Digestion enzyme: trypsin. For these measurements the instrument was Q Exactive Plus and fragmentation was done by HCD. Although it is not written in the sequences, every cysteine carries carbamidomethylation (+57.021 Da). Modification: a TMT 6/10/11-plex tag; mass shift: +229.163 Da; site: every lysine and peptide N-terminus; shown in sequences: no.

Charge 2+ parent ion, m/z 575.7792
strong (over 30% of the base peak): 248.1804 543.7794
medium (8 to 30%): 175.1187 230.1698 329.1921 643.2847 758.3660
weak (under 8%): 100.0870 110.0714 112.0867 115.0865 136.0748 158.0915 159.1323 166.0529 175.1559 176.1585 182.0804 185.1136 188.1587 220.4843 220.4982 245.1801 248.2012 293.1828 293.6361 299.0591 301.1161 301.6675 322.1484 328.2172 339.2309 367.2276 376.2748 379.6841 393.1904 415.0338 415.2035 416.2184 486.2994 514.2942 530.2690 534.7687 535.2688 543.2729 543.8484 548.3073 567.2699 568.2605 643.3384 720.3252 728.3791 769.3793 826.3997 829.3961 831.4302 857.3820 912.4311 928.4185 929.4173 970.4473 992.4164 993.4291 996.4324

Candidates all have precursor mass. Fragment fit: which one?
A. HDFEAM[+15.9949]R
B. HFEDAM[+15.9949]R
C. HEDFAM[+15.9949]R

B
Totals of matched b and y ions: 8 for A, 10 for B and 8 for C.

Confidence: 0.99
Assignments:
mz,ion
175.1187,y1
322.1484,y2
393.1904,y3
367.2276,b1
514.2942,b2
643.3384,b3
758.3660,b4
379.6841,b4^2
829.3961,b5
415.2035,b5^2
158.0915,y1-NH3
329.1921,y3-CH4SO
720.3252,y6-CH4SO
912.4311,b6-CH4SO
339.2309,a1
486.2994,a2
543.7794,p-CH4SO^2
567.2699,p-NH3^2
110.0714,H immonium
112.0867,R-NH3 immonium
230.1698,cleaved tag